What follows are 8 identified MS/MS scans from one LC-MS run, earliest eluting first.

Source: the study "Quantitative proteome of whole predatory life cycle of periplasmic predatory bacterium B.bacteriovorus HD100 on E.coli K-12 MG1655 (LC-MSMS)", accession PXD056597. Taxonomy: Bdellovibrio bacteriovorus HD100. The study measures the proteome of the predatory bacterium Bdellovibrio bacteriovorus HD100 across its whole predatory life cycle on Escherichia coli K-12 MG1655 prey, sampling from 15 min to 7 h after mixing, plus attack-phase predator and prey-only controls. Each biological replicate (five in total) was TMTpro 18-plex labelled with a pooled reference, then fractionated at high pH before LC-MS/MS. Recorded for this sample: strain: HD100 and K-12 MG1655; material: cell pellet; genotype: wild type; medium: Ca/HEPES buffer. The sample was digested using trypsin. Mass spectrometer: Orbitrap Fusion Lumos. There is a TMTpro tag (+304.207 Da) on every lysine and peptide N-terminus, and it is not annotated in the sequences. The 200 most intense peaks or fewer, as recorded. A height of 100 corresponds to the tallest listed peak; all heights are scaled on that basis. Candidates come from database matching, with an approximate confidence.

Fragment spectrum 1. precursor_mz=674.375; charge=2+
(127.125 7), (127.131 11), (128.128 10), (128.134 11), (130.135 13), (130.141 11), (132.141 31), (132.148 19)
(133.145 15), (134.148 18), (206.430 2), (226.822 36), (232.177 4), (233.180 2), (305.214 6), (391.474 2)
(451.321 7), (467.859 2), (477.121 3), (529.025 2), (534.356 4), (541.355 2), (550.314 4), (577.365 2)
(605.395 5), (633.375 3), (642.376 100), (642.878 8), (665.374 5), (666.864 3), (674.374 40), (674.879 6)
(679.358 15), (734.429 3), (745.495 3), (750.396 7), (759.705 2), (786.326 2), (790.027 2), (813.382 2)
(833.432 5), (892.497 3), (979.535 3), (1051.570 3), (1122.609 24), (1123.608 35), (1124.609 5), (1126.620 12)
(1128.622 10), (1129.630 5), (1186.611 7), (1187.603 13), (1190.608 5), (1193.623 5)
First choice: SSAEAM[Oxidation]K
Match confidence: 0.90
Not ruled out: none in contention
Molecular formula: C44[13C]14H100N10[15N]4O19S | Residues whose order the peaks leave open: S1-A3
Labelled peaks: 451.321 [y1]; 550.314 [b3]; 679.358 [b4]; 750.396 [b5]; 534.356 [y2-CH4SO]; 605.395 [y3-CH4SO]; 833.432 [b6-CH4SO]; 642.376 [parent-CH4SO++]; 665.374 [parent-H2O++]; 674.374 [parent++]; 305.214 [cleaved tag]; 127.125 [reporter]; 127.131 [reporter]; 128.128 [reporter]; 128.134 [reporter]; 130.135 [reporter]; 130.141 [reporter]; 132.141 [reporter]; 132.148 [reporter]; 133.145 [reporter]; 134.148 [reporter]; 642.878 [parent-CH4SO++ M+1]; 674.879 [parent++ M+1]

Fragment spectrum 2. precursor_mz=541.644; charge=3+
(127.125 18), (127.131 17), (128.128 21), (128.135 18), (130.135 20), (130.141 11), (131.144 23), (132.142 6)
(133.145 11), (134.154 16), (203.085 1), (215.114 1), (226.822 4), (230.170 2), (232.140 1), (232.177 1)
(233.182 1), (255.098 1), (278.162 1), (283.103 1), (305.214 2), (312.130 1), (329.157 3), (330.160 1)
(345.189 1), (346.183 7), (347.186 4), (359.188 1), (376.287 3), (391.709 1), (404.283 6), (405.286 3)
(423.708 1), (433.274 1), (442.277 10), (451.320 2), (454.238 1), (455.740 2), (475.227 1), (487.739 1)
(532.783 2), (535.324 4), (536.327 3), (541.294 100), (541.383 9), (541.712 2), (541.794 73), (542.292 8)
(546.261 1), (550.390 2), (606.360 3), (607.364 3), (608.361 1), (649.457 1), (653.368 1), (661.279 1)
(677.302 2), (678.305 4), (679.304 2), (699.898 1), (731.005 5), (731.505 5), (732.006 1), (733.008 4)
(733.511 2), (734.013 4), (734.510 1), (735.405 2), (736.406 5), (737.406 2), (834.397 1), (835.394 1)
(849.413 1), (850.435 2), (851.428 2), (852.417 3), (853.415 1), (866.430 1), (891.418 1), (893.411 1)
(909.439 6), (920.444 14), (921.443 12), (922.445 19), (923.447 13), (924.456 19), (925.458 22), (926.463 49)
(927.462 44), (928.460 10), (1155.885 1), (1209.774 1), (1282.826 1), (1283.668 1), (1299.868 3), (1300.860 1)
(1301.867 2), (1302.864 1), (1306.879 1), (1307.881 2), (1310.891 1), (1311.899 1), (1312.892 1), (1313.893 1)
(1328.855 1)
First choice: QM[Oxidation]HEQVVK
Match confidence: 0.90
Not ruled out: none in contention
Molecular formula: C58[13C]14H121N15[15N]4O20S | Residues whose order the peaks leave open: M2-H3
Labelled peaks: 451.320 [y1]; 550.390 [y2]; 649.457 [y3]; 433.274 [b1]; 359.188 [b3++]; 423.708 [b4++]; 487.739 [b5++]; 653.368 [b3-CH4SO]; 305.214 [cleaved tag]; 127.125 [reporter]; 127.131 [reporter]; 128.128 [reporter]; 128.135 [reporter]; 130.135 [reporter]; 130.141 [reporter]; 131.144 [reporter]; 132.142 [reporter]; 133.145 [reporter]; 134.154 [reporter]

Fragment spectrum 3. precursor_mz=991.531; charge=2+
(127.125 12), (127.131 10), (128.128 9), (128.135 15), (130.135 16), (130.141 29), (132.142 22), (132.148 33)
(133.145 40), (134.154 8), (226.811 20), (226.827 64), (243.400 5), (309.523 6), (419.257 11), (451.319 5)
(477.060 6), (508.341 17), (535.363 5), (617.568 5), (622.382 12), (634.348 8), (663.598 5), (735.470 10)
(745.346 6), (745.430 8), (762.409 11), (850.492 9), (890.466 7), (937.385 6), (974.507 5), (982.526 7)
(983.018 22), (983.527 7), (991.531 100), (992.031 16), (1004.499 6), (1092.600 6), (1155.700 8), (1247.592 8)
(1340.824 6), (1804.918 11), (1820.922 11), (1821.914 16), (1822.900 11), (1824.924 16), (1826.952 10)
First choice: NSQQQNQDLNGK
Match confidence: 0.99
Not ruled out: none in contention
Molecular formula: C69[13C]14H138N22[15N]4O29 | Residues whose order the peaks leave open: S2-Q3
Labelled peaks: 451.319 [y1]; 508.341 [y2]; 622.382 [y3]; 735.470 [y4]; 850.492 [y5]; 1092.600 [y7]; 419.257 [b1]; 634.348 [b3]; 762.409 [b4]; 890.466 [b5]; 1004.499 [b6]; 1247.592 [b8]; 982.526 [parent-H2O++]; 983.018 [parent-NH3++]; 991.531 [parent++]; 127.125 [reporter]; 127.131 [reporter]; 128.128 [reporter]; 128.135 [reporter]; 130.135 [reporter]; 130.141 [reporter]; 132.142 [reporter]; 132.148 [reporter]; 133.145 [reporter]; 134.154 [reporter]; 983.527 [parent-NH3++ M+1]; 992.031 [parent++ M+1]

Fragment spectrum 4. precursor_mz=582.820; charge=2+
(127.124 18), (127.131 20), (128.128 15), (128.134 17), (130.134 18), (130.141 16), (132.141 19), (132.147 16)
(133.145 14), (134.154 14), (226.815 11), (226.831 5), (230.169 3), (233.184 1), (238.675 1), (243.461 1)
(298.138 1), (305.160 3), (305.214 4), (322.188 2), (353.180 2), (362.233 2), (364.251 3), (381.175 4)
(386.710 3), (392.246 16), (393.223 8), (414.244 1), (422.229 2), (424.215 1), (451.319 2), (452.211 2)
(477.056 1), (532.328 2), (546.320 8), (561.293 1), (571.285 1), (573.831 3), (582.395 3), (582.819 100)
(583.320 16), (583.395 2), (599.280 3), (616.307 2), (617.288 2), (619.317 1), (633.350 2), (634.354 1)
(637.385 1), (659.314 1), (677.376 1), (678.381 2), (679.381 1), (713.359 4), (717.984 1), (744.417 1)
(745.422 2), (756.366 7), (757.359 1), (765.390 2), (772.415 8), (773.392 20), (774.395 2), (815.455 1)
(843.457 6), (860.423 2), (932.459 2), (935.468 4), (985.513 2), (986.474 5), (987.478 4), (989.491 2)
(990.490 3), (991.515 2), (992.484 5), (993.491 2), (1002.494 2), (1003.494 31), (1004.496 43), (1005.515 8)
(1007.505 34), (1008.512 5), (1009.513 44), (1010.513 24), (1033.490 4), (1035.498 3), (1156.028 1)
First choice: SPGPEAFR
Match confidence: 0.90
Not ruled out: none in contention
Molecular formula: C46[13C]7H82N12[15N]2O15 | Residues whose order the peaks leave open: P2-G3, P4-E5, F7-R8
Labelled peaks: 322.188 [y2]; 393.223 [y3]; 619.317 [y5]; 773.392 [y7]; 392.246 [b1]; 546.320 [b3]; 772.415 [b5]; 843.457 [b6]; 305.160 [y2-NH3]; 659.314 [y6-NH3]; 756.366 [y7-NH3]; 364.251 [a1]; 744.417 [a5]; 815.455 [a6]; 582.819 [parent++]; 298.138 [int. PEA]; 381.175 [int. PGPE]; 452.211 [int. PGPEA]; 599.280 [int. PGPEAF]; 305.214 [cleaved tag]; 127.124 [reporter]; 127.131 [reporter]; 128.128 [reporter]; 128.134 [reporter]; 130.134 [reporter]; 130.141 [reporter]; 132.141 [reporter]; 132.147 [reporter]; 133.145 [reporter]; 134.154 [reporter]; 583.320 [parent++ M+1]; 774.395 [y7 M+1]

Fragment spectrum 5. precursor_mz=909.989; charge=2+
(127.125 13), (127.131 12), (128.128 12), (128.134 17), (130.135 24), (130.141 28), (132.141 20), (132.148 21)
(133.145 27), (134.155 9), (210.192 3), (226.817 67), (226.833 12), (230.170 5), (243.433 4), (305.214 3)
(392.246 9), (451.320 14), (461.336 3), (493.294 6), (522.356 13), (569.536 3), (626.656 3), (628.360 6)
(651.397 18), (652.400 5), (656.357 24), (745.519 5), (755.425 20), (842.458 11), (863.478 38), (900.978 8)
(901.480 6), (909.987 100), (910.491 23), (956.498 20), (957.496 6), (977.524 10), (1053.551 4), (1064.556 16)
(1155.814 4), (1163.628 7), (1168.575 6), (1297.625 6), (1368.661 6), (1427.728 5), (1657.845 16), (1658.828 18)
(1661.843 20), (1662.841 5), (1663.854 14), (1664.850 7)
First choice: STYVSNPDEAK
Match confidence: 0.99
Not ruled out: none in contention
Molecular formula: C67[13C]14H129N15[15N]4O27 | Residues whose order the peaks leave open: none
Labelled peaks: 451.320 [y1]; 522.356 [y2]; 651.397 [y3]; 863.478 [y5]; 977.524 [y6]; 1064.556 [y7]; 1163.628 [y8]; 1427.728 [y10]; 392.246 [b1]; 493.294 [b2]; 656.357 [b3]; 755.425 [b4]; 842.458 [b5]; 956.498 [b6]; 1053.551 [b7]; 1168.575 [b8]; 1297.625 [b9]; 1368.661 [b10]; 628.360 [a3]; 900.978 [parent-H2O++]; 909.987 [parent++]; 305.214 [cleaved tag]; 127.125 [reporter]; 127.131 [reporter]; 128.128 [reporter]; 128.134 [reporter]; 130.135 [reporter]; 130.141 [reporter]; 132.141 [reporter]; 132.148 [reporter]; 133.145 [reporter]; 134.155 [reporter]; 652.400 [y3 M+1]; 901.480 [parent-H2O++ M+1]; 910.491 [parent++ M+1]; 957.496 [b6 M+1]

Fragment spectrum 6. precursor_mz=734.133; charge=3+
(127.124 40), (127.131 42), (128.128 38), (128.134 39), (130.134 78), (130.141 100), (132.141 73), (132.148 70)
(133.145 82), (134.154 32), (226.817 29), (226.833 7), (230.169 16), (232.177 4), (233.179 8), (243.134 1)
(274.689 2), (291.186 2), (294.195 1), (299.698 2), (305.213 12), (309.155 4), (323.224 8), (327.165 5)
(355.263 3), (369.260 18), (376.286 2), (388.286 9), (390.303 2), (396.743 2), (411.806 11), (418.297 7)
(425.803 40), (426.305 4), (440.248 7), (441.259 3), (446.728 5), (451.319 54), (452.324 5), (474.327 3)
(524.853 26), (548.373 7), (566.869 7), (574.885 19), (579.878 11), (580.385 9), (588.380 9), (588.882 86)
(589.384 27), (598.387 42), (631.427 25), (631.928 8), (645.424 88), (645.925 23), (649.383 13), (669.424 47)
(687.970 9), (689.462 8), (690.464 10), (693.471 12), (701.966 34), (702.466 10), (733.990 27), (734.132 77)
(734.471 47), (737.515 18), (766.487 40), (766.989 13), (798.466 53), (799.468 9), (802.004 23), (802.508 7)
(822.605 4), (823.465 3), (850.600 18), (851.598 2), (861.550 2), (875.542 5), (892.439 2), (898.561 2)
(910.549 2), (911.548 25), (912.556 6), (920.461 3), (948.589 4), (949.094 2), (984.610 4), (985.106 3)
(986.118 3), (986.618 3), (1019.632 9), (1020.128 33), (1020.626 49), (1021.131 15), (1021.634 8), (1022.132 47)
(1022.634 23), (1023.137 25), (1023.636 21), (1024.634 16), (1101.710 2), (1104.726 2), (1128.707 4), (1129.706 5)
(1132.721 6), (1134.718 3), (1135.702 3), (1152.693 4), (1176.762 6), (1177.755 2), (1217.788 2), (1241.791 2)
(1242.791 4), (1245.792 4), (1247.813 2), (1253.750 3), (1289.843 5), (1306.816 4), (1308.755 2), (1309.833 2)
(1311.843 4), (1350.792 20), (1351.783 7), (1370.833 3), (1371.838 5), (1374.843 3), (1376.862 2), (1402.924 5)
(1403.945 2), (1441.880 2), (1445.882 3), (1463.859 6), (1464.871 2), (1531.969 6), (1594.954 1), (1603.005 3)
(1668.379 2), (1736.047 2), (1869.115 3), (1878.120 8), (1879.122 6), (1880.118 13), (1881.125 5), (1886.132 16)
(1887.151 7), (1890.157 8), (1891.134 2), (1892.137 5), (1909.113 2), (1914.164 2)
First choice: KLPTQLIEAFK
Match confidence: 0.99
Not ruled out: none in contention
Molecular formula: C85[13C]21H177N17[15N]6O25 | Residues whose order the peaks leave open: none
Labelled peaks: 451.319 [y1]; 598.387 [y2]; 299.698 [y2++]; 669.424 [y3]; 798.466 [y4]; 911.548 [y5]; 1152.693 [y7]; 1253.750 [y8]; 1350.792 [y9]; 737.515 [b1]; 369.260 [b1++]; 850.600 [b2]; 425.803 [b2++]; 474.327 [b3++]; 524.853 [b4++]; 1176.762 [b5]; 588.882 [b5++]; 1289.843 [b6]; 645.424 [b6++]; 1402.924 [b7]; 701.966 [b7++]; 1531.969 [b8]; 766.487 [b8++]; 1603.005 [b9]; 802.004 [b9++]; 875.542 [b10++]; 291.186 [y2-NH3++]; 579.878 [b5-H2O++]; 822.605 [a2]; 734.132 [parent+++]; 243.134 [int. IE]; 309.155 [int. PTQ-H2O]; 327.165 [int. PTQ]; 440.248 [int. LPTQ]; 305.213 [cleaved tag]; 127.124 [reporter]; 127.131 [reporter]; 128.128 [reporter]; 128.134 [reporter]; 130.134 [reporter]; 130.141 [reporter]; 132.141 [reporter]; 132.148 [reporter]; 133.145 [reporter]; 134.154 [reporter]; 426.305 [b2++ M+1]; 452.324 [y1 M+1]; 589.384 [b5++ M+1]; 645.925 [b6++ M+1]; 702.466 [b7++ M+1]; 734.471 [parent+++ M+1]; 766.989 [b8++ M+1]; 799.468 [y4 M+1]; 802.508 [b9++ M+1]; 851.598 [b2 M+1]; 912.556 [y5 M+1]; 1351.783 [y9 M+1]

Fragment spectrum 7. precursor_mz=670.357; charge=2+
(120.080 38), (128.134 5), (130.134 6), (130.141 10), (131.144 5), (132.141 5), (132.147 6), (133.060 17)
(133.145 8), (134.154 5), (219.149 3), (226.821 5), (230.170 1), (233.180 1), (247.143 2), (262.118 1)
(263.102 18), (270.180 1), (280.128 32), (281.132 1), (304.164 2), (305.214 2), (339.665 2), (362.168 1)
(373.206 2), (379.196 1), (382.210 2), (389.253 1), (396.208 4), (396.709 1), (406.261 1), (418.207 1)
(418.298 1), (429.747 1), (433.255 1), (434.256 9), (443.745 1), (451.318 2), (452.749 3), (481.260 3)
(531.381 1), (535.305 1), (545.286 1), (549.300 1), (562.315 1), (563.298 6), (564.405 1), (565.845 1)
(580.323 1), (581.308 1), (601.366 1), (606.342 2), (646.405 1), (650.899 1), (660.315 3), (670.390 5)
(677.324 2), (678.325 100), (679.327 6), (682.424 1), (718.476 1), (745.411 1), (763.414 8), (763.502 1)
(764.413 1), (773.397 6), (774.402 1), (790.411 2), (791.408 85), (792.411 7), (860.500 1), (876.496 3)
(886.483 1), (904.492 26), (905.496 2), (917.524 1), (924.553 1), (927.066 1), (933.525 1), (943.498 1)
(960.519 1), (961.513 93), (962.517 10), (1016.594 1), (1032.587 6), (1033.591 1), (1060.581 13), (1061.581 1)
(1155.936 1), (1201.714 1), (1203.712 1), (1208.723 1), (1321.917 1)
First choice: EEDILGVFN
Match confidence: 0.99
Not ruled out: none in contention
Molecular formula: C54[13C]7H95N11[15N]2O20 | Residues whose order the peaks leave open: F8-N9
Labelled peaks: 280.128 [y2]; 379.196 [y3]; 549.300 [y5]; 434.256 [b1]; 563.298 [b2]; 678.325 [b3]; 791.408 [b4]; 904.492 [b5]; 961.513 [b6]; 1060.581 [b7]; 262.118 [y2-H2O]; 263.102 [y2-NH3]; 362.168 [y3-NH3]; 418.207 [y4-H2O]; 545.286 [b2-H2O]; 660.315 [b3-H2O]; 773.397 [b4-H2O]; 886.483 [b5-H2O]; 943.498 [b6-H2O]; 406.261 [a1]; 535.305 [a2]; 763.414 [a4]; 876.496 [a5]; 933.525 [a6]; 1032.587 [a7]; 219.149 [int. VF-CO]; 247.143 [int. VF]; 270.180 [int. LGV]; 304.164 [int. GVF]; 120.080 [immonium F]; 305.214 [cleaved tag]; 128.134 [reporter]; 130.134 [reporter]; 130.141 [reporter]; 131.144 [reporter]; 132.141 [reporter]; 132.147 [reporter]; 133.145 [reporter]; 134.154 [reporter]; 281.132 [y2 M+1]; 679.327 [b3 M+1]; 764.413 [a4 M+1]; 774.402 [b4-H2O M+1]; 792.411 [b4 M+1]; 905.496 [b5 M+1]; 962.517 [b6 M+1]; 1033.591 [a7 M+1]; 1061.581 [b7 M+1]

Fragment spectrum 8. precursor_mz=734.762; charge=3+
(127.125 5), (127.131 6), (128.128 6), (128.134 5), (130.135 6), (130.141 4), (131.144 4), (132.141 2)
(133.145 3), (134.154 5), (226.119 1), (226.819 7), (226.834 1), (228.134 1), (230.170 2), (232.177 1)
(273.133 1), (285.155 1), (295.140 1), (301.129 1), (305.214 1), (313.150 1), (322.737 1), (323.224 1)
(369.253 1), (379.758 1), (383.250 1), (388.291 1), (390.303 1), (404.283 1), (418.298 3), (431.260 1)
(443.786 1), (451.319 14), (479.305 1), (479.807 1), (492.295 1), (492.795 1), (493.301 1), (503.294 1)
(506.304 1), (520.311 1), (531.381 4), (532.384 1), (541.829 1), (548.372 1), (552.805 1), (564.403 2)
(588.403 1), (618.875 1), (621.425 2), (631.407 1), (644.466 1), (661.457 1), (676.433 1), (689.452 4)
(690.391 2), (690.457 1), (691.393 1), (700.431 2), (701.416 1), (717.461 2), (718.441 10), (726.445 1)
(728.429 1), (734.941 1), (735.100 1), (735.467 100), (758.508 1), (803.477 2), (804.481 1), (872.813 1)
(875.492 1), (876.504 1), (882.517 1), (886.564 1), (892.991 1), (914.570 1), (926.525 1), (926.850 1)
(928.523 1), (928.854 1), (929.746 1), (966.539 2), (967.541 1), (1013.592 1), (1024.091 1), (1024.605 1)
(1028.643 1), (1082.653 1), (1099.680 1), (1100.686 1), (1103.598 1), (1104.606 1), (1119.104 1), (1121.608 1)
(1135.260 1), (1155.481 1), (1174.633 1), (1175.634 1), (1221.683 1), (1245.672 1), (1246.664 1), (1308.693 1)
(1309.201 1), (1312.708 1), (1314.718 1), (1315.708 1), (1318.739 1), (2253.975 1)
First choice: IILNQAAAHYLPFSALR
Match confidence: 0.99
Not ruled out: none in contention
Molecular formula: C97[13C]7H165N25[15N]2O25 | Residues whose order the peaks leave open: P12-R17
Labelled peaks: 690.391 [y6]; 803.477 [y7]; 966.539 [y8]; 1103.598 [y9]; 1174.633 [y10]; 1245.672 [y11]; 892.991 [y16++]; 418.298 [b1]; 531.381 [b2]; 644.466 [b3]; 758.508 [b4]; 886.564 [b5]; 1028.643 [b7]; 1099.680 [b8]; 618.875 [b9++]; 1082.653 [b8-NH3]; 390.303 [a1]; 305.214 [cleaved tag]; 127.125 [reporter]; 127.131 [reporter]; 128.128 [reporter]; 128.134 [reporter]; 130.135 [reporter]; 130.141 [reporter]; 131.144 [reporter]; 132.141 [reporter]; 133.145 [reporter]; 134.154 [reporter]; 532.384 [b2 M+1]; 691.393 [y6 M+1]; 804.481 [y7 M+1]; 967.541 [y8 M+1]; 1100.686 [b8 M+1]; 1104.606 [y9 M+1]; 1175.634 [y10 M+1]; 1246.664 [y11 M+1]